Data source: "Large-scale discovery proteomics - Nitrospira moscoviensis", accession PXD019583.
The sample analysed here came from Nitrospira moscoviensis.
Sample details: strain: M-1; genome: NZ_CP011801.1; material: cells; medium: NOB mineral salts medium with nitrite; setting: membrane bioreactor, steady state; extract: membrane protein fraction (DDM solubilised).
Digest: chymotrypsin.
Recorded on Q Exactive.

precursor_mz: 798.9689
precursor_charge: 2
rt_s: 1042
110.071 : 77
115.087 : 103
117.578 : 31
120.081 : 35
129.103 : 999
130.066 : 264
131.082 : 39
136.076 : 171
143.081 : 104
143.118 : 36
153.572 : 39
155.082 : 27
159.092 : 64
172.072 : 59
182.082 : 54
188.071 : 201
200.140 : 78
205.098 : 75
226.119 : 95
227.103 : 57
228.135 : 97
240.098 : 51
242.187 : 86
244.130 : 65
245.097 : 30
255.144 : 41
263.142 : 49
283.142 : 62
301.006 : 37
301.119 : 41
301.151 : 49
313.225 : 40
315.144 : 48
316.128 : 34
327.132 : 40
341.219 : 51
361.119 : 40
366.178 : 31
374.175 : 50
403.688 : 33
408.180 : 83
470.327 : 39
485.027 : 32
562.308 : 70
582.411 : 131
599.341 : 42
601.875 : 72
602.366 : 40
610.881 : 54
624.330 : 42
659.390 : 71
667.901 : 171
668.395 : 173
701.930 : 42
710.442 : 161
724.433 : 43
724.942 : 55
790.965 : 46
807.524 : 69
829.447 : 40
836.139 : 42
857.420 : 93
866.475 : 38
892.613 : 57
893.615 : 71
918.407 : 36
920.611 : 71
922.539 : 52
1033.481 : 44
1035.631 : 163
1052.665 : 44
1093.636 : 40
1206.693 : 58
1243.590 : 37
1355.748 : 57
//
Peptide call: IKALRPQIDKGNIM
P(correct): 0.98
Next best: none in contention
Chemical formula: C70H125N21O19S
Calculated mass: 1595.9181 Da
Error: +3.2 ppm
Matched intensity: 22%
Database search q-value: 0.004
Protein match: Putative Outer membrane protein, OmpA/MotB family (NITMOv2_0198, A0A0K2G6R5)
Protein positions: 277-290
Observed mass: 1595.923 Da
Order not shown by the fragments: I1-K2, L4-R5, P6-Q7, K10-G11
Ions assigned: b2 (242.187), y2 (263.142), b3 (313.225), y5 (562.308), b5 (582.411), b11-H2O++ (601.875), b11-NH3++ (602.366), b11++ (610.881), b12-NH3++ (659.390), b12++ (667.901), b13++ (724.433), b13++ 13C (724.942), b7 (807.524), a8 (892.613), b8 (920.611), b9 (1035.631), y12 (1355.748)